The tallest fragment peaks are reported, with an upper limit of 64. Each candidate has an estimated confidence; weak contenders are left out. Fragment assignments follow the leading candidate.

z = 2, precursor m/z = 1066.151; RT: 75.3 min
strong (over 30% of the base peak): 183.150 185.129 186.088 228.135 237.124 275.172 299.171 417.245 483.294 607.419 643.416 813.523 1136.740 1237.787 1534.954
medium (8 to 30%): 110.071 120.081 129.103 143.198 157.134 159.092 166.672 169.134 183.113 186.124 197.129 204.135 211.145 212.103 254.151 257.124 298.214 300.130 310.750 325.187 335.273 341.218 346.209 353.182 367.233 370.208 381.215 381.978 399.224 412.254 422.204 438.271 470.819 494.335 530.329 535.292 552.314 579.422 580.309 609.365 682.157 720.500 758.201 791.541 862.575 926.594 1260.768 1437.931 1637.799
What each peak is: 204.135 = y2 +GK | 275.172 = y3 +A | 346.209 = y4 +A | 417.245 = y5 +A | 530.329 = y6 +L | 643.416 = y7 +L | 813.523 = y9 +GL | 926.594 = y10 +L | 1136.740 = y12 +PL | 1237.787 = y13 +T | 1534.954 = y16 +PSL | 185.129 = b2 +AL | 298.214 = b3 +L | 412.254 = b4 +N | 483.294 = b5 +A | 129.103 = y1-18 | 186.124 = y2-18 | 580.309 = b6-17 | 157.134 = a2 | 183.150 = PL-28 internal | 186.088 = NA internal | 211.145 = PL internal | 212.103 = NP internal | 228.135 = LN internal | 299.171 = LNA internal | 300.130 = NAN internal | 341.218 = LLN internal | 399.224 = PSLT internal | 494.335 = PLLGL internal | 607.419 = PLLGLL internal | 609.365 = PSLTPL internal
Peptide call: ALLNANPSLTPLLGLLLAAAGK, near certain
Elemental formula: C98H171N25O27 | Calculated mass: 2130.2776 Da | Matched intensity: 65% | Bonds covered: 15 of 21 | From protein: NADH-ubiquinone oxidoreductase chain 5 (MT-ND5, P03915) | Species: Homo sapiens | Observed mass: 2130.287 Da

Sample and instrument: The sample was taken from Homo sapiens. Recorded for this sample: clinical group: histologically normal; time: adult; material: heart; extract: SDS-PAGE gel protein fractionation; method: gel fractionation, LTQ Orbitrap Velos; fraction: 01. Fragmentation technique: HCD.